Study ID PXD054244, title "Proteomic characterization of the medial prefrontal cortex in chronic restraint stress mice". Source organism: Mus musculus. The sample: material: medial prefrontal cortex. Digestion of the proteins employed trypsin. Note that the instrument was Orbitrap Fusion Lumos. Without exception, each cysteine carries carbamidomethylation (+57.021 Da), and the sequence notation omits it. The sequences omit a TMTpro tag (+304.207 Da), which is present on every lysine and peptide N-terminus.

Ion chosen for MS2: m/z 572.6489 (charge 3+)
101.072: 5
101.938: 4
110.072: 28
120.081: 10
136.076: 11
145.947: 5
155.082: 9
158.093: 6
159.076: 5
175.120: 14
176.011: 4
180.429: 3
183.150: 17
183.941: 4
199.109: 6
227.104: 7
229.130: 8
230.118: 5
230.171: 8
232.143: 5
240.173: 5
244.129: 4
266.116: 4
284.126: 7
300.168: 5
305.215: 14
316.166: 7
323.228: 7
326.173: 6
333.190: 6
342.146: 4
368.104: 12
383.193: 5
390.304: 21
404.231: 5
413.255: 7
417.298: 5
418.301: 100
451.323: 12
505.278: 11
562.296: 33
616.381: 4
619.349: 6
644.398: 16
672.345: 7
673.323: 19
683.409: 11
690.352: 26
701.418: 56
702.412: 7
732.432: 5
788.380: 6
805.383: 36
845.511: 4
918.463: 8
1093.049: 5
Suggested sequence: IPEGPIDQGTATGR
Confidence: 99%
Alternatives: none found
Mods: only the fixed ones
Molecular formula: C67[13C]7H123N19[15N]2O25
Share of listed intensity explained: 69%
Source protein: Alpha-(1,6)-fucosyltransferase (Fut8, Q9WTS2)
Species: Mus musculus
Measured neutral mass: 1714.925 Da
Fragment assignments: 175.12 y1, 232.14 y2, 333.19 y3, 404.23 y4, 505.28 y5, 562.30 y6, 690.35 y7, 805.38 y8, 918.46 y9, 418.30 b1, 644.40 b3, 701.42 b4, 158.09 y1-NH3, 316.17 y3-NH3, 672.35 y7-H2O, 673.32 y7-NH3, 683.41 b4-H2O, 390.30 a1, 155.08 GP internal, 159.08 GT internal, 199.11 PE-CO internal, 227.10 PE internal, 266.12 PEG-H2O internal, 284.13 PEG internal, 326.17 PID internal, 383.19 GPID internal, 101.07 Imm-Q, 305.22 cleaved tag